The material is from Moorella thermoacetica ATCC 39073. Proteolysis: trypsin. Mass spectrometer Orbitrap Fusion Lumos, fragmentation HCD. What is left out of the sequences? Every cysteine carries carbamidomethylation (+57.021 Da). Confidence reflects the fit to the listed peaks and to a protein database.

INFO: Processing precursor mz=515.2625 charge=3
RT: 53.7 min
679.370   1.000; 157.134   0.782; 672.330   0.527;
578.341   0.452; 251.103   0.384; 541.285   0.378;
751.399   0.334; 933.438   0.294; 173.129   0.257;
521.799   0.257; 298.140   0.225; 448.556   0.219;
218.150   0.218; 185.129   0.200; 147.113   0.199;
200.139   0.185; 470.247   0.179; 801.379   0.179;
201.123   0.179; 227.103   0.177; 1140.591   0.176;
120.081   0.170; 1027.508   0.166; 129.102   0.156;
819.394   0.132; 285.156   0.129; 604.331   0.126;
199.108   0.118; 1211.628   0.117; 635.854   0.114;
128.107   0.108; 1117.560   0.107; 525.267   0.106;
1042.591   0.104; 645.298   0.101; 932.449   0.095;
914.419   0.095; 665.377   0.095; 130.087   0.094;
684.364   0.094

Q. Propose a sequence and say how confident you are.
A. VTPEAINFMATHGR, almost certain, 99%

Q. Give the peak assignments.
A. immonium F (120.08), a2 (173.13), b2 (201.12), int(PEA) (298.14), y12+++ (448.56), y4 (470.25), int(PEAIN) (525.27), y5 (541.29), y6 (672.33), y7-H2O (801.38), y7 (819.39), y8 (933.44), y10 (1117.56)